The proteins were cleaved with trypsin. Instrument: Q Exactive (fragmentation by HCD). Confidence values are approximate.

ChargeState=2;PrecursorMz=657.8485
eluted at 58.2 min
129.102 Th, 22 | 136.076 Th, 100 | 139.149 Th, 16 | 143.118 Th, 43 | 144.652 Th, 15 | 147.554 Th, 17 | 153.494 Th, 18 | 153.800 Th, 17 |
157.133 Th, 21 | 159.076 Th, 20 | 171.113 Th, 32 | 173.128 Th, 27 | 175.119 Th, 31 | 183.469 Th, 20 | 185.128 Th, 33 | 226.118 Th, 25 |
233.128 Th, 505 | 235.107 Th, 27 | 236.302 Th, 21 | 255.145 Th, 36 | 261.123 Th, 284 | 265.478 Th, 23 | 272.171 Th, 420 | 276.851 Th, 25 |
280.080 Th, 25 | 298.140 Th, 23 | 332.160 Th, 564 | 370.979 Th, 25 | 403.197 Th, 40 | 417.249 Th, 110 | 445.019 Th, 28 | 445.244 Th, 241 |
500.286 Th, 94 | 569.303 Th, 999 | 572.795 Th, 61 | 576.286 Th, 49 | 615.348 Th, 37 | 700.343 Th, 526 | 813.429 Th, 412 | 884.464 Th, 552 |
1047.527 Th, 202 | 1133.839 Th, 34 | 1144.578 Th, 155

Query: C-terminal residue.
R, arginine.

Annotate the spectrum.
y1 = 175.119 | y2 = 272.171 | y5 = 569.303 | y6 = 700.343 | y7 = 813.429 | y8 = 884.464 | y9 = 1047.527 | y10 = 1144.578 | y10^2+ = 572.795 | b2 = 171.113 | b6 = 615.348 | y2-17 = 255.145 | a2 = 143.118 | int AL-28 = 157.133 | int AL = 185.128 | int PY-28 = 233.128 | int YA = 235.107 | int PY = 261.123 | int PAE = 298.140 | int APY = 332.160 | int APYA = 403.197 | int PYAL = 445.244 | int PYALM = 576.286 | immonium Y = 136.076

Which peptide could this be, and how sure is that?
- VAPYALMPAEPR	almost certain, 99%

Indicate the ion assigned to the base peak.
Assignment for m/z 569.303: y5, i.e. the last 5 residues (PAEPR), charge 1+.

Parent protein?
Uncharacterized protein (THSYN_31060, A0A2K8UIL8), residues 64 to 75.

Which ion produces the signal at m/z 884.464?
Assignment for m/z 884.464: y8, i.e. the last 8 residues (ALMPAEPR), charge 1+.

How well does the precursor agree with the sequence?
Expected m/z 657.8474; deviation +1.7 ppm.